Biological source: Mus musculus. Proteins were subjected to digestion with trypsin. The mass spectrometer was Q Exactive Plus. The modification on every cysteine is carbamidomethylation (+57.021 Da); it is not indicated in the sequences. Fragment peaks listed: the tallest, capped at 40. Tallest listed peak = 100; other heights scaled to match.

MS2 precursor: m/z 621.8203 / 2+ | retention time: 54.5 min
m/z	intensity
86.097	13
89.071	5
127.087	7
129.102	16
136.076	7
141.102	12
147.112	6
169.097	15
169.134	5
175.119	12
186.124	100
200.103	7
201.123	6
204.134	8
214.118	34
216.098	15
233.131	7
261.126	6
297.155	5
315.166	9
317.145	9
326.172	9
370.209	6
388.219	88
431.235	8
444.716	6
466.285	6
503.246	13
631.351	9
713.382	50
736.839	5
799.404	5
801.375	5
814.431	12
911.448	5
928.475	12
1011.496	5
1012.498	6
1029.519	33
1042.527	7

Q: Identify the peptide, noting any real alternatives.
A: NVTNTPIDPSGK
Probability: 0.99
Alternatives: none

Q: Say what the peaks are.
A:
mz,ion
86.097,immonium L/I
129.102,y1-H2O
147.112,y1
186.124,a2
201.123,int(VT)
204.134,y2
214.118,b2
216.098,int(TN)
297.155,b3-H2O
315.166,b3
317.145,int(TNT)
326.172,int(PID)
370.209,y4-H2O
388.219,y4
503.246,y5
713.382,y7
814.431,y8
911.448,y9-NH3
928.475,y9
1012.498,y10-NH3
1029.519,y10

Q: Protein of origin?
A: Signal-induced proliferation-associated 1-like protein 1 (Sipa1l1, Q8C0T5), residues 820 to 831.